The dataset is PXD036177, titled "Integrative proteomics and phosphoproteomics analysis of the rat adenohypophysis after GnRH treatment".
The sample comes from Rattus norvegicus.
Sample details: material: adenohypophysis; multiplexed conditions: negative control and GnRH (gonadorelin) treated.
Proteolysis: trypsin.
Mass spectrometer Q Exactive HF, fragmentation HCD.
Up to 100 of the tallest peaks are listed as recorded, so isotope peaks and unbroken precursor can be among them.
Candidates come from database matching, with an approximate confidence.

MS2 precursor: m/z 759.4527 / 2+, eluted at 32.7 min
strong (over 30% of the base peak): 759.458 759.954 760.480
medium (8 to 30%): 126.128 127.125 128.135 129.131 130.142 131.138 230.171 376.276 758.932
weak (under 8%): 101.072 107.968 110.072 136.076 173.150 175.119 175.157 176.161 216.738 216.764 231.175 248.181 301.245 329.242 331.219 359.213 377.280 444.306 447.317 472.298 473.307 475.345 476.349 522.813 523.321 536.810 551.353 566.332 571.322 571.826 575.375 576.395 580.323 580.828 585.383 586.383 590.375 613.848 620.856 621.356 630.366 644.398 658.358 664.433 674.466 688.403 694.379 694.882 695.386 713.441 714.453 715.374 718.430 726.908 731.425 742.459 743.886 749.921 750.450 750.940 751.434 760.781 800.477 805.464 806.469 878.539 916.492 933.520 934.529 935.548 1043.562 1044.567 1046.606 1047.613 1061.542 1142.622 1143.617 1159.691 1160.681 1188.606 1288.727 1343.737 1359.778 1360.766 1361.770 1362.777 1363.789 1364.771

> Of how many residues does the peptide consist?
The peptide has 9 residues.

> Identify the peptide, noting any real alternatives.
[TMT6plex]-ELLQSQDVK[TMT6plex]
Est. probability: 99%

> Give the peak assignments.
imm Q 101.072
reporter ion 126.128
reporter ion 127.125
reporter ion 128.135
reporter ion 129.131
reporter ion 130.142
reporter ion 131.138
whole tag 230.171
whole tag isotope 231.175
a1 331.219
b1 359.213
y1 376.276
y1 isotope 377.280
a2 444.306
b2 472.298
y2 475.345
y2 isotope 476.349
b3 585.383
b3 isotope 586.383
y3 590.375
b4 713.441
y4 718.430
prec-H2O 2+ 750.450
prec-NH3 2+ 750.940
b5 800.477
y5 805.464
y5 isotope 806.469
y6-NH3 916.492
y6 933.520
y6 isotope 934.529
b7 1043.562
b7 isotope 1044.567
y7 1046.606
y7 isotope 1047.613
b8 1142.622
b8 isotope 1143.617
y8 1159.691

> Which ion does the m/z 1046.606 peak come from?
For m/z 1046.606, the assignment is y7: the last 7 residues (LQSQDVK), charge 1+.

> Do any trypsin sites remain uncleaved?
Missed sites: 0.

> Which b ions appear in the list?
b1, b2, b3, b4, b5, b7 and b8.

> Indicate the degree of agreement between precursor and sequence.
The computed m/z is 759.4506; the error is therefore +2.8 ppm.